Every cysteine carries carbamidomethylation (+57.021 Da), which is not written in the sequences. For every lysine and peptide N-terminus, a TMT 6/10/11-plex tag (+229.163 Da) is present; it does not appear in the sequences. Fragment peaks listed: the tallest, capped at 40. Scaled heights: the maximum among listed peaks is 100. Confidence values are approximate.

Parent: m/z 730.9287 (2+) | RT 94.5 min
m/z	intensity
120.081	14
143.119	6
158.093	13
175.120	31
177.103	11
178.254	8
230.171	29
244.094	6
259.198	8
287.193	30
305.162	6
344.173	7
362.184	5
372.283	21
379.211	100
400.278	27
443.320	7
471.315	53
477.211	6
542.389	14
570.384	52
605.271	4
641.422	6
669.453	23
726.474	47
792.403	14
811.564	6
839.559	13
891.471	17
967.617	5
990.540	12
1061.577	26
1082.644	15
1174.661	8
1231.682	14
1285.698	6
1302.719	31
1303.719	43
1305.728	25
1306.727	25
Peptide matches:
  GIAVVGIQDGFR (prob. 99%)
Modifications: only the fixed ones
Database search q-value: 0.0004
Taxon: Desulfitobacterium hafniense
Marked peaks:
120.081	14	immonium F
143.119	6	?
158.093	13	y1-NH3
175.120	31	y1
177.103	11	?
178.254	8	?
230.171	29	cleaved tag
244.094	6	internal-QD
259.198	8	a1
287.193	30	b1
305.162	6	y2-NH3
344.173	7	?
362.184	5	y3-NH3
372.283	21	a2
379.211	100	y3
400.278	27	b2
443.320	7	a3
471.315	53	b3
477.211	6	y4-NH3
542.389	14	a4
570.384	52	b4
605.271	4	y5-NH3
641.422	6	?
669.453	23	b5
726.474	47	b6
792.403	14	y7
811.564	6	a7
839.559	13	b7
891.471	17	y8
967.617	5	b8
990.540	12	y9
1061.577	26	y10
1082.644	15	b9
1174.661	8	y11
1231.682	14	?
1285.698	6	?
1302.719	31	?
1303.719	43	?
1305.728	25	?
1306.727	25	?

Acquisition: Sample from Desulfitobacterium hafniense DCB-2. Peptides were produced with trypsin as the protease. Spectra were recorded on Orbitrap Fusion Lumos using HCD fragmentation.